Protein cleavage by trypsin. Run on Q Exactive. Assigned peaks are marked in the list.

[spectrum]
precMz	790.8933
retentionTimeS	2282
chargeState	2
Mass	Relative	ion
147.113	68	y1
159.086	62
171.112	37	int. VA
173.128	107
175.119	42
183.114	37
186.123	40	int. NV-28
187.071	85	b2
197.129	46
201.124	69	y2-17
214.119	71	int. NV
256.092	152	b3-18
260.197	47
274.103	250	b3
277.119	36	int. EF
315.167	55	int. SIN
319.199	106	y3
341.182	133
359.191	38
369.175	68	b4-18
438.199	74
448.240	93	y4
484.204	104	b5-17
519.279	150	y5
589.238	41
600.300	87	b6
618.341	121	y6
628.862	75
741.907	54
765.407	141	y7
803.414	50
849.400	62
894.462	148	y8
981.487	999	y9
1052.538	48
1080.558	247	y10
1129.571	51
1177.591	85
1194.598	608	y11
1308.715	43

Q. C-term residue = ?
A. Lysine, written K.

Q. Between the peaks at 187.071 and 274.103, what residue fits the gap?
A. The two peaks differ by 87.032; this matches serine (S), residue mass 87.032.

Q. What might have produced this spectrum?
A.
* ADSINVSEFVAETAK [0.99]

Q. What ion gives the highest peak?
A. The peak at m/z 981.487 is assigned to y9, which represents the last 9 residues (SEFVAETAK), charge 1+.

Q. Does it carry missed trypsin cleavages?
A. No missed sites.

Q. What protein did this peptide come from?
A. Uncharacterized protein T6L1.21 (T6L1.21, Q9CAA2), residues 53 to 67 (other genes whose proteins hold it: 5).